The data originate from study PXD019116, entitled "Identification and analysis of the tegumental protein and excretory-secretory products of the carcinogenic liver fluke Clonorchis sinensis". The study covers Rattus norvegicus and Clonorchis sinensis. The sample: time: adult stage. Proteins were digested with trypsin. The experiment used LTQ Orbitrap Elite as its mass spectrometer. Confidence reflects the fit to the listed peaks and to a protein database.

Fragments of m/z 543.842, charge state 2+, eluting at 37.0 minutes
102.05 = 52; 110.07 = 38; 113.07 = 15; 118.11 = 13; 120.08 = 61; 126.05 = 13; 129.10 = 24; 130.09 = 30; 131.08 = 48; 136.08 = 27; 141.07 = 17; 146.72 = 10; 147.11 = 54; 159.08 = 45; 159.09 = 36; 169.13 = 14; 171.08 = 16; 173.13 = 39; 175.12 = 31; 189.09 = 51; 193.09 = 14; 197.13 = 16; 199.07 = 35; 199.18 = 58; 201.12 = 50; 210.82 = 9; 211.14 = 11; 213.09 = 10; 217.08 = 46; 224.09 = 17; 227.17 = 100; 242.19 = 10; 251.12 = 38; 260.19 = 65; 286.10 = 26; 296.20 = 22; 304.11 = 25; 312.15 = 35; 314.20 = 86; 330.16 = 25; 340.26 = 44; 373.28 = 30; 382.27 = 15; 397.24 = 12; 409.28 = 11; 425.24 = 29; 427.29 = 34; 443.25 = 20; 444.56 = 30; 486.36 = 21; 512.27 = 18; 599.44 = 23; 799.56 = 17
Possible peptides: {"ASESLLLLLK": "high, 99%"}
PTMs: none
Chemical formula: C50H91N11O15
Calculated monoisotopic mass: 1085.6696 Da
Intensity explained: 46%
Backbone bonds with an ion: 7 of 9
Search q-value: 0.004
Measured neutral mass: 1085.669 Da
Stretches of unproven order: A1-S2, S4-L5
Explained peaks:
102.05,immonium E
129.10,y1-H2O+
130.09,y1-NH3+
131.08,a2+
141.07,b2-H2O+
147.11,y1+
159.08,b2+
242.19,y2-H2O+
260.19,y2+
286.10,SES-H2O internal
296.20,SLL-H2O internal
304.11,SES internal
312.15,ESL-H2O internal
314.20,SLL internal
330.16,ESL internal
340.26,LLL internal
373.28,y3+
427.29,SLLL internal
443.25,ESLL internal
486.36,y4+
599.44,y5+
799.56,y7+